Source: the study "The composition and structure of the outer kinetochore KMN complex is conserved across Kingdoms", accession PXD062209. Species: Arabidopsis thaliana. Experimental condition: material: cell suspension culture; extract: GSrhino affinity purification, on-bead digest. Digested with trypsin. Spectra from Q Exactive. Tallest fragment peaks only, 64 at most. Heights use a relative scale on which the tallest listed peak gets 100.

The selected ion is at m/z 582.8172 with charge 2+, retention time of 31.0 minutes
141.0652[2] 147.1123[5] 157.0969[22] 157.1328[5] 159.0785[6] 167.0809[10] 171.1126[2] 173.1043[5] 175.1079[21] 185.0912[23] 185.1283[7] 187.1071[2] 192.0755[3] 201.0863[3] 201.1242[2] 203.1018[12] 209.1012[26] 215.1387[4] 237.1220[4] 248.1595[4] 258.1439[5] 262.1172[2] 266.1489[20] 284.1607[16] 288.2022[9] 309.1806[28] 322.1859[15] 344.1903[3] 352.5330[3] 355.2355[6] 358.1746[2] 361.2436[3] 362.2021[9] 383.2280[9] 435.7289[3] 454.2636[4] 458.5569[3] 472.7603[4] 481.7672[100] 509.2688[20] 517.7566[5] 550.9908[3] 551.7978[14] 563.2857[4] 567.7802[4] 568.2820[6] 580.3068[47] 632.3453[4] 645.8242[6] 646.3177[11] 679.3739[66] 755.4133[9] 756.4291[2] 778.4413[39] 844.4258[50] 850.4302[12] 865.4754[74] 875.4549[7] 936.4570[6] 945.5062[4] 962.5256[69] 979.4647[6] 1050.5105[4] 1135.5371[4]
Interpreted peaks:
- 147.1123: y1
- 171.1126: internal-VA
- 175.1079: a2
- 185.0912: b2-H2O
- 187.1071: internal-SV
- 203.1018: b2
- 248.1595: y2
- 262.1172: internal-FN
- 266.1489: internal-PSV-H2O
- 284.1607: internal-PSV
- 344.1903: y3-H2O
- 362.2021: y3
- 383.2280: internal-PSVV
- 454.2636: internal-PSVVA
- 472.7603: y9-H2O^2+
- 481.7672: y9^2+
- 509.2688: y4
- 563.2857: y5-NH3
- 580.3068: y5
- 679.3739: y6
- 778.4413: y7
- 865.4754: y8
- 945.5062: y9-NH3
- 962.5256: y9
Putative peptide: TTPSVVAFNTK (confidence 0.99)
PTMs: none | Elemental formula: C52H85N13O17 | Neutral mass: 1163.620 Da | Order not fixed by the main ion series: none